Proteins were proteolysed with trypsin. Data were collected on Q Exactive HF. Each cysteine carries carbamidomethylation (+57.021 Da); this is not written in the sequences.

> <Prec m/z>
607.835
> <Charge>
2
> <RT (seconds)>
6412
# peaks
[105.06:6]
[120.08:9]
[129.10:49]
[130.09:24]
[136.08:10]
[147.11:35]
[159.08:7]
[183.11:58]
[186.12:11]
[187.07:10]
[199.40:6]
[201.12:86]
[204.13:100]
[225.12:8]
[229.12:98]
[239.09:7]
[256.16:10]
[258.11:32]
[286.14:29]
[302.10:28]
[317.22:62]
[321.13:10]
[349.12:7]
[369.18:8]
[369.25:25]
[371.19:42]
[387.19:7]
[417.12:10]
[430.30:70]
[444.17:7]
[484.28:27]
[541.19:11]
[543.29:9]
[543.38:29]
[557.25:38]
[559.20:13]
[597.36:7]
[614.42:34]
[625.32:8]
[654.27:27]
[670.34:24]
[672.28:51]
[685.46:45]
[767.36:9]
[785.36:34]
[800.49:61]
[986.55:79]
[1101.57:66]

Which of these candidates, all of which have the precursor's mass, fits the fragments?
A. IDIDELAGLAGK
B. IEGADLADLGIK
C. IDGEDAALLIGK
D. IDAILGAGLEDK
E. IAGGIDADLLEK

The answer is C, IDGEDAALLIGK. Totals of matched b and y ions: 5 for A, 7 for B, 14 for C, 4 for D and 2 for E.

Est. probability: 99%
Fragment matches: 147.11 y1 +K; 204.13 y2 +G; 317.22 y3 +I; 430.30 y4 +L; 543.38 y5 +L; 614.42 y6 +A; 685.46 y7 +A; 800.49 y8 +D; 986.55 y10 +GE; 1101.57 y11 +D; 229.12 b2 +ID; 286.14 b3 +G; 672.28 b7; 785.36 b8 +L; 129.10 y1-H2O; 130.09 y1-NH3; 186.12 y2-H2O; 654.27 b7-H2O; 767.36 b8-H2O; 201.12 a2; 159.08 int(GE-CO); 187.07 int(GE); 256.16 int(AAL); 258.11 int(DAA); 302.10 int(DGE); 369.25 int(AALL); 371.19 int(DAAL); 417.12 int(DGED)